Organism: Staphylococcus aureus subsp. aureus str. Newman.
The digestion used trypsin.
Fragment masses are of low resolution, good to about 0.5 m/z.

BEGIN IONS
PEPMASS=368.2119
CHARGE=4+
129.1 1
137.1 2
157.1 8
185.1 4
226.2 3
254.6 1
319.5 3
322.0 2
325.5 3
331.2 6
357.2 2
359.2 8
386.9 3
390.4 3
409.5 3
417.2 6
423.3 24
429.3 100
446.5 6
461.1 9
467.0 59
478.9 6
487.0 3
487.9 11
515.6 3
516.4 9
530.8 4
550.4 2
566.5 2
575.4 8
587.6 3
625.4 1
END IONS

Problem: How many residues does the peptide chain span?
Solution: Peptide length = 13 residues.

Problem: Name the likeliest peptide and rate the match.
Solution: AIK[+8.0142]EETELGK[+8.0142]EAK[+8.0142] (confidence 0.99)

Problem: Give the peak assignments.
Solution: 137.1 is y1-H2O, 157.1 is a2, 185.1 is b2, 226.2 is y2, 331.2 is y6++, 423.3 is y11-H2O+++, 429.3 is y11+++, 446.5 is y8++, 467.0 is y12+++, 575.4 is y10++

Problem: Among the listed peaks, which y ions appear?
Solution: y2, y6, y8, y10, y11 and y12.

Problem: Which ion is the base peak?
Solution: Assignment for m/z 429.3: y11+++, i.e. the last 11 residues (KEETELGKEAK), charge 3+.